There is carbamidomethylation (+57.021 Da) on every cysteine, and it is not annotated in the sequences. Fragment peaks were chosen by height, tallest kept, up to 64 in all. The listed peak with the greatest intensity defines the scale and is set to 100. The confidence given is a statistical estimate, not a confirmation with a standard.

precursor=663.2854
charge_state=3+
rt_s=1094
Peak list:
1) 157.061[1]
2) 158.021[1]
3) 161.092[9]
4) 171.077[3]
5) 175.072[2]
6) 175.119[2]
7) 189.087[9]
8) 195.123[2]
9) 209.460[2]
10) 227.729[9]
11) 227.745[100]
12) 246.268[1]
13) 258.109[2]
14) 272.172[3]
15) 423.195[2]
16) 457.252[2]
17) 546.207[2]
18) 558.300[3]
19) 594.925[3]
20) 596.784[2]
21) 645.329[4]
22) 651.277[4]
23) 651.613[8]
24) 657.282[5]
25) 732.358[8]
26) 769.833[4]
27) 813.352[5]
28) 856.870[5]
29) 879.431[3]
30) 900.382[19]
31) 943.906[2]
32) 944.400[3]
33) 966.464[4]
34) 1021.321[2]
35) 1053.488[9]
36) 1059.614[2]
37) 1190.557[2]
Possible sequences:
* TSSSSCSTHSSFSSTGQPR (confidence 99%)
Monoisotopic mass: 1986.8337 Da; Error: +0.3 ppm; Explained intensity: 45%; Bond coverage: 15 of 18; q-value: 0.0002; Precursor neutral mass: 1986.834 Da
Peak annotations:
| m/z | ion |
|---|---|
| 157.061 | int. SS-H2O |
| 161.092 | a2 |
| 171.077 | b2-H2O |
| 175.072 | int. SS |
| 175.119 | y1 |
| 189.087 | b2 |
| 258.109 | b3-H2O |
| 272.172 | y2 |
| 457.252 | y4 |
| 546.207 | b11-H2O 2+ |
| 558.300 | y5 |
| 645.329 | y6 |
| 657.282 | precursor-H2O 3+ |
| 732.358 | y7 |
| 769.833 | y14 2+ |
| 813.352 | y15 2+ |
| 856.870 | y16 2+ |
| 879.431 | y8 |
| 900.382 | y17 2+ |
| 943.906 | y18 2+ |
| 944.400 | y18 2+ iso1 |
| 966.464 | y9 |
| 1053.488 | y10 |
| 1190.557 | y11 |

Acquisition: Cleaved with trypsin. The peptide ions were fragmented by HCD.